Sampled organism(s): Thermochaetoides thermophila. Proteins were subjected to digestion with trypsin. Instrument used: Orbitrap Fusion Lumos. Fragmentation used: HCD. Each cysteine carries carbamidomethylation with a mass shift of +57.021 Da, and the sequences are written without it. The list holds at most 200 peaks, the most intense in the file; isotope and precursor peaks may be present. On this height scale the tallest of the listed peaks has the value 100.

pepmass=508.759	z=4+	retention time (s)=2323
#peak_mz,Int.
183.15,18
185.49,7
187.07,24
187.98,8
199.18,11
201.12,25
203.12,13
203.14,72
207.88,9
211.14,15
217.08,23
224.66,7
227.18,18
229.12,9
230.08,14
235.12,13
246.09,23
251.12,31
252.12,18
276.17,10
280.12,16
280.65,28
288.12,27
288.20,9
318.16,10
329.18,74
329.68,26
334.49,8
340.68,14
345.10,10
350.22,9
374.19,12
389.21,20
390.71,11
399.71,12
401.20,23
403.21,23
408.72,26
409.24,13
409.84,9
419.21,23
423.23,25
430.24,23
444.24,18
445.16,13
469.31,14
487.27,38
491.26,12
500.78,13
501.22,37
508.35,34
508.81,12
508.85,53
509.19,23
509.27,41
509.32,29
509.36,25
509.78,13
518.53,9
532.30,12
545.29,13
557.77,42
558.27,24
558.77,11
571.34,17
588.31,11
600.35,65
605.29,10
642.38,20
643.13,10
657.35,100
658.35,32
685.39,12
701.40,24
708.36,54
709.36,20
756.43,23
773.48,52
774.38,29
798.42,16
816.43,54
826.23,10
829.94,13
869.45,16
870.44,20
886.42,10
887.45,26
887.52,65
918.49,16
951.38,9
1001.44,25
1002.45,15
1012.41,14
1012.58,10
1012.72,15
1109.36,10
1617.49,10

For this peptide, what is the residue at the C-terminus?
R, arginine.

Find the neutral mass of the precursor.
2031.007 Da, which is the difference m/z − 1.00728 multiplied by 4.

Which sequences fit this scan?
{"TVKTDYPLIDNDPHFTR": "99%"}

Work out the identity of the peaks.
ion	m/z
y2	276.17
y3	423.23
y4^2	280.65
y5	657.35
y5^2	329.18
y7	886.42
y8	1001.44
y8^2	501.22
y8^3	334.49
y9^2	557.77
b2	201.12
b5	545.29
b6	708.36
b7^2	403.21
b8	918.49
y3-18^2	203.12
internal DND	345.10
y5^2+i	329.68
y9^2+i	558.27
y9^2+2i	558.77
y5+i	658.35
b6+i	709.36
y8+i	1002.45

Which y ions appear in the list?
y2, y3, y4, y5, y7, y8 and y9.